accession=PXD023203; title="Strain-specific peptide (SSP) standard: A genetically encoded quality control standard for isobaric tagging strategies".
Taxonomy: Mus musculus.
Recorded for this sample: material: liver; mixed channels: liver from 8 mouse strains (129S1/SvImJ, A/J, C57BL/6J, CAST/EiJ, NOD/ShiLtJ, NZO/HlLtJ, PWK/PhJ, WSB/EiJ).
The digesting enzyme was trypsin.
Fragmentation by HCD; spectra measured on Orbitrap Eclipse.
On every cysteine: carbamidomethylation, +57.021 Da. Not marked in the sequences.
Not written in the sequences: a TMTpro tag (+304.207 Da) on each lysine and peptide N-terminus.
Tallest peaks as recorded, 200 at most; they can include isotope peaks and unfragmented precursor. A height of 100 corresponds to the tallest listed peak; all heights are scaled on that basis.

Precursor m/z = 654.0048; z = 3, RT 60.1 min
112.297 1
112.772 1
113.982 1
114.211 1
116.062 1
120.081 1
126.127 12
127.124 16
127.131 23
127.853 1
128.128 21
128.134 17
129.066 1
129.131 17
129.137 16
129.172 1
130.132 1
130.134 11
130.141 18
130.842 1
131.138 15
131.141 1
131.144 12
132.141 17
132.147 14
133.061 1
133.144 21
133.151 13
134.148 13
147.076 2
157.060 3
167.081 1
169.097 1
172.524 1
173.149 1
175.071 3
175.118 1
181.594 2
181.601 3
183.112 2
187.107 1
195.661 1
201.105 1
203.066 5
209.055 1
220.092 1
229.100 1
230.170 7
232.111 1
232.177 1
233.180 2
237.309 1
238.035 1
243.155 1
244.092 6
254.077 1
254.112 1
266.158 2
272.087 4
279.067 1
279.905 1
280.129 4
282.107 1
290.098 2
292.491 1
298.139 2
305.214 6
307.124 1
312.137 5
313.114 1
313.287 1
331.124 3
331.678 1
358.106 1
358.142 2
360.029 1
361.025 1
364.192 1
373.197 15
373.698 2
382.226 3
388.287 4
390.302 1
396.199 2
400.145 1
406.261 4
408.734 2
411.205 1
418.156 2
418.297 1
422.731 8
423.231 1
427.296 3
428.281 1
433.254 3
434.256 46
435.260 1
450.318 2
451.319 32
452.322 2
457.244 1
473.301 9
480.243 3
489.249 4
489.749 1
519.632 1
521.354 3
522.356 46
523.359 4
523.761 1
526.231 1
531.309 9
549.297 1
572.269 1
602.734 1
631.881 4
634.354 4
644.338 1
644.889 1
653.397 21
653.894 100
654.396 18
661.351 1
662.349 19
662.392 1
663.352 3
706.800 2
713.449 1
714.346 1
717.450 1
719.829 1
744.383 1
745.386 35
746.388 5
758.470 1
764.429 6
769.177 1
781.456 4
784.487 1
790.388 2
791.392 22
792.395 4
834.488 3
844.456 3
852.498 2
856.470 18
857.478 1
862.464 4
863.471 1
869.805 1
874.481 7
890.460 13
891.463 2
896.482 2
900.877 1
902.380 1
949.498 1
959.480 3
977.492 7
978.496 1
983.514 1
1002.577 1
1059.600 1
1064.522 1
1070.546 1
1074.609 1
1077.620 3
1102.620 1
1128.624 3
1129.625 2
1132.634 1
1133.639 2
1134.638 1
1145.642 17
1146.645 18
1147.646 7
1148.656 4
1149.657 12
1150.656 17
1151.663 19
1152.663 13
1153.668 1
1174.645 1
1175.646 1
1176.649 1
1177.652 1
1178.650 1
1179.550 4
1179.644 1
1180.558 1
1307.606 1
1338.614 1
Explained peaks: y1 451.319, y2 522.356, y4 781.456, y5 896.482, y6 983.514, y7 1070.546, b1 434.256, b2 531.309, b3 662.349, b4 791.392, b5 890.460, b6 977.492, b7 1064.522, b8 1179.550, b9 1307.606, y4-NH3 764.429, b3-H2O 644.338, b6-H2O 959.480, a1 406.261, a3 634.354, a5 862.464, a6 949.498, int(SS-CO) 147.076, int(SS-H2O) 157.060, int(VS-H2O) 169.097, int(SS) 175.071, int(VS) 187.107, int(PM-CO) 201.105, int(SD) 203.066, int(PM) 229.100, int(DQ) 244.092, int(SSD-H2O) 272.087, int(SSD) 290.098, int(SDQ-H2O) 313.114, int(SDQ) 331.124, int(PMT[Formyl]) 358.142, int(SSDQ) 418.156, cleaved tag 305.214, reporter 126.127, reporter 127.124, reporter 127.131, reporter 128.128, reporter 128.134, reporter 129.131, reporter 129.137, reporter 130.132, reporter 130.134, reporter 130.141, reporter 131.138, reporter 131.141, reporter 131.144, reporter 132.141, reporter 132.147, reporter 133.144, reporter 133.151, reporter 134.148, b1 M+1 435.260, y1 M+1 452.322, y2 M+1 523.359, b3 M+1 663.352, b4 M+1 792.395, a5 M+1 863.471, b5 M+1 891.463, b6 M+1 978.496, b8 M+1 1180.558
ID: EPMT[Formyl]VSSDQMAK (probable)
Modifications: formylation on T4 | Chemical formula: C70[13C]14H140N16[15N]4O28S2 | Error: -0.6 ppm | Matched intensity: 52% | Bond coverage: 11 of 11 | Source protein: Carbonic anhydrase 3 (Ca3, P16015) | Species: Mus musculus | Observed mass: 1958.993 Da | Order not fixed by the main ion series: none